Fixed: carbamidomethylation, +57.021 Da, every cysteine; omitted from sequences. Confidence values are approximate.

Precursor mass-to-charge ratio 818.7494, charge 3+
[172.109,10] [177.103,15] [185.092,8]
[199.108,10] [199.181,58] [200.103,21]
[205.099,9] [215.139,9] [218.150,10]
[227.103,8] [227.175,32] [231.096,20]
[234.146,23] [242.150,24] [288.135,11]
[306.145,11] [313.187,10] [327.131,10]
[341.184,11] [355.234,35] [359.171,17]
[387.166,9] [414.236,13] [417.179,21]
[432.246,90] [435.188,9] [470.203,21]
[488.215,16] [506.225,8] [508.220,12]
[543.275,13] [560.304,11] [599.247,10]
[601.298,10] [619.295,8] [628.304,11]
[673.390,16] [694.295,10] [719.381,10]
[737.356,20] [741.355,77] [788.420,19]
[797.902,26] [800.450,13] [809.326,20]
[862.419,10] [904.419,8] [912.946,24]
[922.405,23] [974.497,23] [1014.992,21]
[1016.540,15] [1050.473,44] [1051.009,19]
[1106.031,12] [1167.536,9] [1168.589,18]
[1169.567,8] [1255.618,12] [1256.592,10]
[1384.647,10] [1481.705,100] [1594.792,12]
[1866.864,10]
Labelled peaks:
234.15  y(2)
432.25  y(4)
560.30  y(5)
673.39  y(6)
788.42  y(7)
974.50  y(8)
1168.59  y(10)
1255.62  y(11)
628.30  y(11)^2
1384.65  y(12)
1481.71  y(13)
741.36  y(13)^2
1594.79  y(14)
797.90  y(14)^2
862.42  y(15)^2
912.95  y(16)^2
1014.99  y(18)^2
227.18  b(2)
355.23  b(3)
414.24  y(4)-H2O
543.28  y(5)-NH3
619.30  y(11)-H2O^2
904.42  y(16)-NH3^2
1106.03  y(20)-NH3^2
199.18  a(2)
172.11  int QA-CO
177.10  int GF-CO
199.11  int PT
200.10  int QA
205.10  int GF
227.10  int PE
242.15  int LQ
288.14  int GFT-H2O
306.15  int GFT
313.19  int LQA
435.19  int GFTE
508.22  int PESGH
694.30  int PESGHW
Possible peptides: {"LLQAGFTELPESGHWDIQPTSK": "99%"}
Elemental formula: C111H168N28O35 | Monoisotopic mass: 2453.2227 Da | Precursor mass error: +1.5 ppm | Matched intensity: 69% | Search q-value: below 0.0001 | Order not fixed by the main ion series: G5-F6, G13-H14, P19-T20, S21-K22

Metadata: Digestion enzyme: trypsin. The data were collected using HCD fragmentation.